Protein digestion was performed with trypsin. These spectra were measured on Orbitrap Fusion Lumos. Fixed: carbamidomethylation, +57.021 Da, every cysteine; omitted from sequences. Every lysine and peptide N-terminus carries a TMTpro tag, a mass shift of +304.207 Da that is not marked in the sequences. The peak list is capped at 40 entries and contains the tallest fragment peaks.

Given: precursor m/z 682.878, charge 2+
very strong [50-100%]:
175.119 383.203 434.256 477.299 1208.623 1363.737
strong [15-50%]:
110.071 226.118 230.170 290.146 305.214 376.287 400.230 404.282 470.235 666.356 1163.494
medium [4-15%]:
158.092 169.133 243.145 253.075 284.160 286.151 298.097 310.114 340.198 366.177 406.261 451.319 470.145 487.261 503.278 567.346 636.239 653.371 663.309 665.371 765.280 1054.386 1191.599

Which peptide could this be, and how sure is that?
VYDPVSPQR (confidence 0.99)

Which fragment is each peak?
{"175.119": "y1", "383.203": "y3-NH3", "305.214": "intact tag", "404.282": "b1", "470.235": "y4-NH3", "376.287": "a1", "400.230": "y3", "666.356": "y6-NH3", "158.092": "y1-NH3", "487.261": "y4", "284.160": "internal PVS", "286.151": "y2-NH3", "567.346": "b2", "665.371": "y6-H2O"}

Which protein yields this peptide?
WD repeat-containing protein 74 (Wdr74, Q8VCG3), residues 209 to 217.

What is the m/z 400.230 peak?
That peak, m/z 400.230, is y3: the last 3 residues (PQR), charge 1+.

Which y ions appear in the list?
y1, y3 and y4.

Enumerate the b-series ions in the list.
b1 and b2.